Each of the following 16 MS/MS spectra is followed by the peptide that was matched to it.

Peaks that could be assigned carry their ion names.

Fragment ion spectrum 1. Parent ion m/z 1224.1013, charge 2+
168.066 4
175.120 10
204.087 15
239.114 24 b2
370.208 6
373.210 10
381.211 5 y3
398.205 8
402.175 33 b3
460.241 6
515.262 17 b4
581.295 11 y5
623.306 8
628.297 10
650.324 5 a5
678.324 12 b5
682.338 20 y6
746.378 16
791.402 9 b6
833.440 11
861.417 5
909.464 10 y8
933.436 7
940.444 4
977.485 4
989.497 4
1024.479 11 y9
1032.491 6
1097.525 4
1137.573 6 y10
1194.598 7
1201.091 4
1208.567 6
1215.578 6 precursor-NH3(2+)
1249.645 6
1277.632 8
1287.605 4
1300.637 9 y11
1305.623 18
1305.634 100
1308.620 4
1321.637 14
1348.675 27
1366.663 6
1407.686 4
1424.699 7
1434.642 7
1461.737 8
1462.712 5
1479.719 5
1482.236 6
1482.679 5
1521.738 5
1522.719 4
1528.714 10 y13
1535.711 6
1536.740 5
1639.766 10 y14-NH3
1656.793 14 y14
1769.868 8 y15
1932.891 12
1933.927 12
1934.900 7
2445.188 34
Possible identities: {"THYLYLQNNYIDQVTAESFK": "99%"}
Elemental formula: C112H163N27O35
Monoisotopic mass: 2446.1805 Da
Neutral mass: 2446.188 Da
Order not fixed by the main ion series: T1-H2, Q13-V14, A16-E17, S18-K20

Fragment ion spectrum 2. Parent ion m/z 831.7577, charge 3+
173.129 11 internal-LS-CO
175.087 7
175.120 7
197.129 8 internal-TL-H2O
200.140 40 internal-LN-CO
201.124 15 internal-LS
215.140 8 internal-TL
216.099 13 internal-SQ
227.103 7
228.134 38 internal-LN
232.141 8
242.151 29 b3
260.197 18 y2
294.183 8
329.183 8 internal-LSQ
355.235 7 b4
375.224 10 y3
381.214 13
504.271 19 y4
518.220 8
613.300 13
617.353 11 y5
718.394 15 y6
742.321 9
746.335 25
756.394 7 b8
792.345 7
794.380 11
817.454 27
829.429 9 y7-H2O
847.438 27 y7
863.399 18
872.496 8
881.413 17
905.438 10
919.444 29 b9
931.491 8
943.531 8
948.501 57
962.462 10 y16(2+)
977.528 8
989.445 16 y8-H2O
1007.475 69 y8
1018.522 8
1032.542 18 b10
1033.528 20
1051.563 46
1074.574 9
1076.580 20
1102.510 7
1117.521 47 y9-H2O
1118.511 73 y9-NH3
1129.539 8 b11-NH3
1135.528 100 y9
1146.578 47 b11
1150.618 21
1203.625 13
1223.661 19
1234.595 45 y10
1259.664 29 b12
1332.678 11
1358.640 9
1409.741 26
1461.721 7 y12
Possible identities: {"AGILSQADYLNLVQC[Carbamidomethyl]ETLEDLK": "99%"}
Elemental formula: C108H177N27O38S
Monoisotopic mass: 2492.2469 Da
Neutral mass: 2492.251 Da
Order not fixed by the main ion series: A1-I3, S5-Q6, A7-D8, L21-K22

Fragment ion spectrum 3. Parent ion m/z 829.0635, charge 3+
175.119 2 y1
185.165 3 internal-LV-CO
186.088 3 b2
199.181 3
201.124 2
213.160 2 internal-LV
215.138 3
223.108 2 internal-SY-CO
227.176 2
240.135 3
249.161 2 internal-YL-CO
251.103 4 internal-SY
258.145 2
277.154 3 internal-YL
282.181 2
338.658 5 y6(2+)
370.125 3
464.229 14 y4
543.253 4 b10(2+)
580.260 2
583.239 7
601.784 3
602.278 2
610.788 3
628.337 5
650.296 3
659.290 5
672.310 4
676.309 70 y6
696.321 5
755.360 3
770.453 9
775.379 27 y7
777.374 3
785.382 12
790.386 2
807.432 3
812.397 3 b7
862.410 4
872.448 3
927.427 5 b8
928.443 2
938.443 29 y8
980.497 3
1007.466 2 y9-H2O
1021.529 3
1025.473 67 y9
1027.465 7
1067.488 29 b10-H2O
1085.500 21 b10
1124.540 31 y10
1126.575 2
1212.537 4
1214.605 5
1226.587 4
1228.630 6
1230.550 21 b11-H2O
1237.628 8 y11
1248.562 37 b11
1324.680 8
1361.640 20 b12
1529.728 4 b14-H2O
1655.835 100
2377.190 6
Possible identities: {"ANIRDNQDGTYLVSYVPDMTGR": "99%"}
Elemental formula: C105H165N31O37S
Monoisotopic mass: 2484.1703 Da
Neutral mass: 2484.169 Da
Order not fixed by the main ion series: A1-N2, I3-Q7, G9-T10, P17-D18, M19-G21

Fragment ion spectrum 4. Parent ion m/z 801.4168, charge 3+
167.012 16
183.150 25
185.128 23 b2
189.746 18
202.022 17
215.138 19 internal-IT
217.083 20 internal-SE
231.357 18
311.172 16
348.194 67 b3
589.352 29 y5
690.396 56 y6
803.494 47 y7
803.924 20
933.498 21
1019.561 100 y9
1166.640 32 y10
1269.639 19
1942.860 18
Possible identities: {"ALYLSDLPDFTFSEITLSEIK": "90%"}
Elemental formula: C112H172N22O36
Monoisotopic mass: 2401.2305 Da
Neutral mass: 2401.229 Da
Order not fixed by the main ion series: A1-L2, L4-T11, S13-E14, L17-K21

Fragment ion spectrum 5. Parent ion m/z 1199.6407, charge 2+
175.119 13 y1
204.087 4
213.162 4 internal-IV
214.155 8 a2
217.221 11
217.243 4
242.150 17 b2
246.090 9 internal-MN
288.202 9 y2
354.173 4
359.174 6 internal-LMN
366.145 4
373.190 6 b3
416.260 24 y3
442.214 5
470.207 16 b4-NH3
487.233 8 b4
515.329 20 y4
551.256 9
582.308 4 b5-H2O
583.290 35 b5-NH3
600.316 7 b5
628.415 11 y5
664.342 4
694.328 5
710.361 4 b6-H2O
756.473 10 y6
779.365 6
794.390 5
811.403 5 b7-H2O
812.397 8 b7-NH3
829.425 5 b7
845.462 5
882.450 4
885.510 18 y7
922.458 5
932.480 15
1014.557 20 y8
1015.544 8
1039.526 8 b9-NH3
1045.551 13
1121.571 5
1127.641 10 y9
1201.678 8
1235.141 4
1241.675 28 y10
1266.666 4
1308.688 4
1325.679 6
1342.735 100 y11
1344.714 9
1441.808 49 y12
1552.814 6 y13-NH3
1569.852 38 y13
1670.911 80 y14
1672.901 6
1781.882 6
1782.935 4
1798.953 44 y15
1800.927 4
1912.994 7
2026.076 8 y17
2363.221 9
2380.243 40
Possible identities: {"QLMNLQTQVTNLEEQIVQLR": "99%"}
Elemental formula: C102H176N30O34S
Monoisotopic mass: 2397.2686 Da
Neutral mass: 2397.267 Da
Order not fixed by the main ion series: Q1-L2

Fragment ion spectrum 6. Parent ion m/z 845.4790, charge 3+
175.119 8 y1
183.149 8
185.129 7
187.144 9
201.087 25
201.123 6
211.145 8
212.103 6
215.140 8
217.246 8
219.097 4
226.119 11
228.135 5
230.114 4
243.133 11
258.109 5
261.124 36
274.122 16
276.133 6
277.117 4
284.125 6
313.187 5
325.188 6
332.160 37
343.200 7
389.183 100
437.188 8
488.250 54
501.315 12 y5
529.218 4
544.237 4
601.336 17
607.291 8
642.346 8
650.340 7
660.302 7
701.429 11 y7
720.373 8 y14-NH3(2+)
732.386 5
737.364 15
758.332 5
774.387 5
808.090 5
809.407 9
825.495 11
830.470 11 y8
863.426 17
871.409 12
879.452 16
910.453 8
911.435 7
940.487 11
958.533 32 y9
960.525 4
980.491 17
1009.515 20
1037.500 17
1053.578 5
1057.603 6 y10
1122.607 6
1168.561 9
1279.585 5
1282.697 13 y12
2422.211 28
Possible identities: {"GLPLLVDLLGSSSPQVQETVAAALR": "90%"}
Elemental formula: C112H192N30O36
Monoisotopic mass: 2533.4116 Da
Neutral mass: 2533.415 Da
Order not fixed by the main ion series: G1-S13, P14-Q15, T19-V20, A21-L24

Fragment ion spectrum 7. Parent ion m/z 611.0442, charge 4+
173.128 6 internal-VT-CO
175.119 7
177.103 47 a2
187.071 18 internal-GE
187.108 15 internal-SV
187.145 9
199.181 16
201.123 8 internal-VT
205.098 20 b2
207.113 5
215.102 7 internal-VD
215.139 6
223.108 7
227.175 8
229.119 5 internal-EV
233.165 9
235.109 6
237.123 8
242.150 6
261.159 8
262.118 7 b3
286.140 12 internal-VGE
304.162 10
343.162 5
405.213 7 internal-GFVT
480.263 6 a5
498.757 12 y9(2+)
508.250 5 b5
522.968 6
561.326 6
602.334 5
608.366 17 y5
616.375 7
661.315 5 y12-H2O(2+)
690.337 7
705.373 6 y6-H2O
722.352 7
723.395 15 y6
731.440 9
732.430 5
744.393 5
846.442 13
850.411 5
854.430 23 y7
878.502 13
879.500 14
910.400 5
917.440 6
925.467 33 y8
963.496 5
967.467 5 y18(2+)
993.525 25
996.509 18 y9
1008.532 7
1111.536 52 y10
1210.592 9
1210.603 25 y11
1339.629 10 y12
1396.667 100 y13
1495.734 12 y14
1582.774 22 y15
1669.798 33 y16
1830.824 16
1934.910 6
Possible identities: {"GFGFVTYSSVGEVDAAMDARPHK": "99%"}
Elemental formula: C108H161N29O34S
Monoisotopic mass: 2440.1481 Da
Neutral mass: 2440.148 Da
Order not fixed by the main ion series: G1-F2, F4-V5, T6-Y7, A19-K23

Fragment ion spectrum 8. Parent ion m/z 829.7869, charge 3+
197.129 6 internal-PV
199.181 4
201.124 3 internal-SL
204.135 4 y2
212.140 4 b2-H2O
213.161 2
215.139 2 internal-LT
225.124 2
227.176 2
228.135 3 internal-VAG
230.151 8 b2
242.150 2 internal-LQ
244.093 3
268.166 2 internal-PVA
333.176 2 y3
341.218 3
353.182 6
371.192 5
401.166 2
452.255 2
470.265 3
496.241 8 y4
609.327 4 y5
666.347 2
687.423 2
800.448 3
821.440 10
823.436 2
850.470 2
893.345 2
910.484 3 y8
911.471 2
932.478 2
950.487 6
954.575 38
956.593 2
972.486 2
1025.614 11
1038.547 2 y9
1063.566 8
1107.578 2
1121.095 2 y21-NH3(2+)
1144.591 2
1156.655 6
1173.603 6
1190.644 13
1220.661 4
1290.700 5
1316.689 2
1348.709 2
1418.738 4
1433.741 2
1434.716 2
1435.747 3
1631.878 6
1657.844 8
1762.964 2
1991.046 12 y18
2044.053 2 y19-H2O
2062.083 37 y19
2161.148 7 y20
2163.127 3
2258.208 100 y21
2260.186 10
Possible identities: {"TKPVAGSLRPEEALQSLTIYEGK": "90%"}
Elemental formula: C110H183N29O36
Monoisotopic mass: 2486.3381 Da
Neutral mass: 2486.339 Da
Order not fixed by the main ion series: T1-K2, G6-L14, S16-T18, G22-K23

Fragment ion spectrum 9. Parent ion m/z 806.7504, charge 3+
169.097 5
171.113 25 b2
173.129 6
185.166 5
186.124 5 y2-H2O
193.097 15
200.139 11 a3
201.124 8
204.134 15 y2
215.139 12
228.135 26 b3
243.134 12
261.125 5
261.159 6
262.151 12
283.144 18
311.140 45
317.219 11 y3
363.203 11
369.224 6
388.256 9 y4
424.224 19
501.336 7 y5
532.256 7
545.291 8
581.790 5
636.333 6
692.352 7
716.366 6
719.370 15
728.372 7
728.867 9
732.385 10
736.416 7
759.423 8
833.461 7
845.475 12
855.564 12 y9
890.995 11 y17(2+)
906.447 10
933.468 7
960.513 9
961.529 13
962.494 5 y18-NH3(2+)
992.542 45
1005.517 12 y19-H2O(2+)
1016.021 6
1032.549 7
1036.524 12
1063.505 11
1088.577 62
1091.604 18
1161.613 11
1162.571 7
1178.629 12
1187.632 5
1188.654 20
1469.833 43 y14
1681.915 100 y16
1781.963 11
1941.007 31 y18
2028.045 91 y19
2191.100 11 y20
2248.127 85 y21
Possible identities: {"AVGYSC[Carbamidomethyl]VPDVRDEDGLLALALGK": "99%"}
Elemental formula: C105H172N28O35S
Monoisotopic mass: 2417.2261 Da
Neutral mass: 2417.229 Da
Order not fixed by the main ion series: A1-V2, P8-D9, V10-D14, G15-A18, G22-K23

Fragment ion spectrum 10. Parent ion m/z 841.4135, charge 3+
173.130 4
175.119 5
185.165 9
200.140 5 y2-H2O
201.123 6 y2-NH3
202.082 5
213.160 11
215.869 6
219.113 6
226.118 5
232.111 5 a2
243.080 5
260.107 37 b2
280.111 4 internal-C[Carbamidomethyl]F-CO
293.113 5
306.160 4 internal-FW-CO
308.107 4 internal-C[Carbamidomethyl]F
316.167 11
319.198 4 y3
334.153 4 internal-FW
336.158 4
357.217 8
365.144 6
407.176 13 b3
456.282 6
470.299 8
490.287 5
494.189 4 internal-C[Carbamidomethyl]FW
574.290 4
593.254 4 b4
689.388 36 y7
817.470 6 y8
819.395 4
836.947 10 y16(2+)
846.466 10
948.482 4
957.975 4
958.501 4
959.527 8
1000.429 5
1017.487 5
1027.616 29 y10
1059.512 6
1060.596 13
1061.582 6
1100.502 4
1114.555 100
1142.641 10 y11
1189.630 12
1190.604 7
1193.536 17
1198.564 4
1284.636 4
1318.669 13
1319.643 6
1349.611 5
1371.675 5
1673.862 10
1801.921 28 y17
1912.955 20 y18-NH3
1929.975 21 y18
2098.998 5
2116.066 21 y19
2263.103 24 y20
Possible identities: {"VC[Carbamidomethyl]FWQESDTNIDPLKPSSVTAK": "90%"}
Elemental formula: C111H172N28O37S
Monoisotopic mass: 2521.2159 Da
Neutral mass: 2521.219 Da
Order not fixed by the main ion series: V1-C2, S7-I11, P13-L14, P16-V19, T20-K22

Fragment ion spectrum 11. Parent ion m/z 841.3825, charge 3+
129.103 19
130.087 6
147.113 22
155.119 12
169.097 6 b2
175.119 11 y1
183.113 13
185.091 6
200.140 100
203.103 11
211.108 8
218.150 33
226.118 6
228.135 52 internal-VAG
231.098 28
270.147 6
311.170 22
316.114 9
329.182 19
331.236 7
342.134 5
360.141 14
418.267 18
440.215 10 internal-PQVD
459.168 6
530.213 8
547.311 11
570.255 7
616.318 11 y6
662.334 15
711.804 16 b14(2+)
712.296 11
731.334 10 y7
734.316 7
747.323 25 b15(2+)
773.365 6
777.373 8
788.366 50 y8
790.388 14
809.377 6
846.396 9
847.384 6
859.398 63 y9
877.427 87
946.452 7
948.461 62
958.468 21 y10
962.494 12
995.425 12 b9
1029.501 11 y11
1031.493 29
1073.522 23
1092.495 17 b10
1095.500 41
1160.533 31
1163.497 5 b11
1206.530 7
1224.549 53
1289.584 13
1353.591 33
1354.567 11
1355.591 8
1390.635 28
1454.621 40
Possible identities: {"APQVDMHSEPASGDAAVAGDQGAGQR": "90%"}
Elemental formula: C101H160N34O40S
Monoisotopic mass: 2521.1252 Da
Neutral mass: 2521.126 Da
Order not fixed by the main ion series: A1-P2, Q3-E9, S12-D14, Q21-Q25

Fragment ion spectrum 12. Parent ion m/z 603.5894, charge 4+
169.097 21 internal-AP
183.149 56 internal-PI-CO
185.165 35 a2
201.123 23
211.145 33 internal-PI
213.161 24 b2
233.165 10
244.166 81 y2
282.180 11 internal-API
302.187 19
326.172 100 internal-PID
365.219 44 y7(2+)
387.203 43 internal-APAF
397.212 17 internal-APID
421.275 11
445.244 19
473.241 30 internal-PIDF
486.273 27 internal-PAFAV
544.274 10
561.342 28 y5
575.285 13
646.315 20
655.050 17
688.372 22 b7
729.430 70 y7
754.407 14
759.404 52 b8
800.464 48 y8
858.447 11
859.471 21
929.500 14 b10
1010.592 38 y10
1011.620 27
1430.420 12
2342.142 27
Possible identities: {"IVAFADAAVAPIDFPIAPAFAVPK": "90%"}
Elemental formula: C118H179N25O29
Monoisotopic mass: 2410.3301 Da
Neutral mass: 2410.328 Da
Order not fixed by the main ion series: I1-V2, A3-A7, V9-A10, P11-F14, P15-I16, P18-A19, F20-V22, P23-K24

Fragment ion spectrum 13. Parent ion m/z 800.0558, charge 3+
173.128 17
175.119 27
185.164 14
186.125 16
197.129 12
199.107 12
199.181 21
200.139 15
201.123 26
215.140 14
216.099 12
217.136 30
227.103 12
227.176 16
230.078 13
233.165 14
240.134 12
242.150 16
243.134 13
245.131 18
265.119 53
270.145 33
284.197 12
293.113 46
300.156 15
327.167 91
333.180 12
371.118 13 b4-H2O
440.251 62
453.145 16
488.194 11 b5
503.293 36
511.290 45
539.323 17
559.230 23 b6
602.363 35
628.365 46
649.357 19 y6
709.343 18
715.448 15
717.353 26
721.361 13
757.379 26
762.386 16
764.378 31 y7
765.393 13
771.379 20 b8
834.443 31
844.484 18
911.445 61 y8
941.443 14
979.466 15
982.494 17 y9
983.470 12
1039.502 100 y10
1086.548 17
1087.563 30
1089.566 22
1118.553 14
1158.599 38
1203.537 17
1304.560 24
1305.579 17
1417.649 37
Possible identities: {"DGSEVAVLLMDTQGAFDSQSTVK": "90%"}
Elemental formula: C101H164N26O39S
Monoisotopic mass: 2397.1370 Da
Neutral mass: 2397.146 Da
Order not fixed by the main ion series: D1-V5, V7-L8, L9-Q13, S18-K23

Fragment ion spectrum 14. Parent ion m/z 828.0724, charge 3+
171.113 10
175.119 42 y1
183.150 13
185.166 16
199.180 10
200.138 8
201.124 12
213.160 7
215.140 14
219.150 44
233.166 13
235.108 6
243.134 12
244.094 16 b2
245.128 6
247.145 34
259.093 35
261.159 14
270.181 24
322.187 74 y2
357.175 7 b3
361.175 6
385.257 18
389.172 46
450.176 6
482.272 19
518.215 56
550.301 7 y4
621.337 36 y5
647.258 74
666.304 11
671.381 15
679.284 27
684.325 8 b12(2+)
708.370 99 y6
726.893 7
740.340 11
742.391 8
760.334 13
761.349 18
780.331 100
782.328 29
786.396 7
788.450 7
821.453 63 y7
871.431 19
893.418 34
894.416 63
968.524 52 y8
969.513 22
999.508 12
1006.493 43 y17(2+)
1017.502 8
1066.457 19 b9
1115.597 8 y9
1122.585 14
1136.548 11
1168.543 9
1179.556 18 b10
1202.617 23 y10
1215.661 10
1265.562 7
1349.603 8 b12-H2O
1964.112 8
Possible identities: {"DQLNNHQSELTSFFLSALDFR": "99%"}
Elemental formula: C110H164N30O36
Monoisotopic mass: 2481.1925 Da
Neutral mass: 2481.195 Da
Order not fixed by the main ion series: D1-Q2, N5-E9, L18-D19

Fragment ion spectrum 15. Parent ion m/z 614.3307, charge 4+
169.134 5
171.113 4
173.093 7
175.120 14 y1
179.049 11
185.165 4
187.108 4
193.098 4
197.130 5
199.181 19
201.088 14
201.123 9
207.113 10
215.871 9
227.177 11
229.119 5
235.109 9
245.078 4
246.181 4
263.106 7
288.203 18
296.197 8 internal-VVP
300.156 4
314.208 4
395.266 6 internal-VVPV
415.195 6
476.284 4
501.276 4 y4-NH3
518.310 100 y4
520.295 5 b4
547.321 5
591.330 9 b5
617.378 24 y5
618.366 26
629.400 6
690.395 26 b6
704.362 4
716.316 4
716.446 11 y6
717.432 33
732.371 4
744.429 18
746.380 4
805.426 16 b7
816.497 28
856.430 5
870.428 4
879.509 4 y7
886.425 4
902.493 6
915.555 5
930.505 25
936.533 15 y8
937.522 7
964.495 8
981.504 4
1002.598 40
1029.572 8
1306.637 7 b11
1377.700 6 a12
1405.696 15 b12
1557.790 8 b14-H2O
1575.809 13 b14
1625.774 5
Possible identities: {"RSYLAVDKEDEVIGYVVPVFR": "99%"}
Elemental formula: C113H176N28O33
Monoisotopic mass: 2453.2955 Da
Neutral mass: 2453.294 Da
Order not fixed by the main ion series: R1-L4, K8-E11, P18-F20

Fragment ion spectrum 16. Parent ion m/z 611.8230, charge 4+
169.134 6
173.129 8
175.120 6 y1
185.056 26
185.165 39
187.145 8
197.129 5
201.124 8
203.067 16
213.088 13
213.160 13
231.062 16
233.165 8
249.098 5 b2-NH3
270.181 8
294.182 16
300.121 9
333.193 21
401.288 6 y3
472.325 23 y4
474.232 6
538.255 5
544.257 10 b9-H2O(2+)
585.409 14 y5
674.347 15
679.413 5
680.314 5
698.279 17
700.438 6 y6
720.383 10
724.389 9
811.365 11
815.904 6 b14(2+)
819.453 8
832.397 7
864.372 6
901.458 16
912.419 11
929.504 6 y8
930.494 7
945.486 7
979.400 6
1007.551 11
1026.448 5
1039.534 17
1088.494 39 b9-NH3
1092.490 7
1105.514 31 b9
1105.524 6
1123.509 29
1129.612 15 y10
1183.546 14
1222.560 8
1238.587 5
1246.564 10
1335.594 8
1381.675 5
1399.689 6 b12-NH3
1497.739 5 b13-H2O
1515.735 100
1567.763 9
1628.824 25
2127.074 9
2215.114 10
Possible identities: {"QHISHPQYNPITVDNDIALLR": "90%"}
Elemental formula: C108H170N32O33
Monoisotopic mass: 2443.2608 Da
Neutral mass: 2443.263 Da
Order not fixed by the main ion series: Q1-N9, P10-I11, T12-V13

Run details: Biological source: Danio rerio. The proteins had been digested by trypsin. The peptides were measured on Q Exactive HF. Peaks come from MaxQuant's processed lists, in which most multiply charged fragments are given as 1+.